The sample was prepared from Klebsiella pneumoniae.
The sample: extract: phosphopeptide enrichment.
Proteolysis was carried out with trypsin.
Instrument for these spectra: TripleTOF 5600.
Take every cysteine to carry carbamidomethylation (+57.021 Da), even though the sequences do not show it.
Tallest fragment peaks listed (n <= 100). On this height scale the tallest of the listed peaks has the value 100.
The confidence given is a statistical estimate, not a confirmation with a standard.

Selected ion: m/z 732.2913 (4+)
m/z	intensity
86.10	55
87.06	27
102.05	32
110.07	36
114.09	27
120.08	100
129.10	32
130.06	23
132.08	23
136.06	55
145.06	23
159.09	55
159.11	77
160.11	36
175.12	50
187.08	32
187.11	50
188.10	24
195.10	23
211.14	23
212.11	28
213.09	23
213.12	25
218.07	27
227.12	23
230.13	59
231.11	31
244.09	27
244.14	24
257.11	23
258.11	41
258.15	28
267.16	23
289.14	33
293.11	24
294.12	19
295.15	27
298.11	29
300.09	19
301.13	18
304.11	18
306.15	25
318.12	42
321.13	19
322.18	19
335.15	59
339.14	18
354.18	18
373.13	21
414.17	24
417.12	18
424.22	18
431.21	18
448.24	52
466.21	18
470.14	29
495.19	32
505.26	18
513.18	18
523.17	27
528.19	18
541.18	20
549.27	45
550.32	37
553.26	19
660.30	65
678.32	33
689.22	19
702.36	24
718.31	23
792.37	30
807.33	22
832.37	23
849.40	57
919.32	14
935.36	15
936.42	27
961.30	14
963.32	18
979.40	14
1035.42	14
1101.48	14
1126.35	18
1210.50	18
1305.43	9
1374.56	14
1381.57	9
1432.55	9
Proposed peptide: SVAWFFEGCGHCDYCNSGNETLCR [0.90]
PTMs: only the fixed ones
Formula: C122H172N36O41S4
Theoretical neutral mass: 2925.1364 Da
Precursor error: -0.1 ppm
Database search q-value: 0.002
Termini: one end was not made by the enzyme
Fragment annotation: 120.08 imm(F), 335.15 y2, 849.40 y7, 86.10 imm(L/I), 448.24 y3, 175.12 y1, 187.11 b2, 549.27 y4, 318.12 y2-NH3, 110.07 imm(H), 678.32 y5, 792.37 y6, 470.14 GHCD internal, 258.15 b3, 87.06 imm(N), 936.42 y8, 832.37 y7-NH3, 431.21 y3-NH3, 1210.50 y10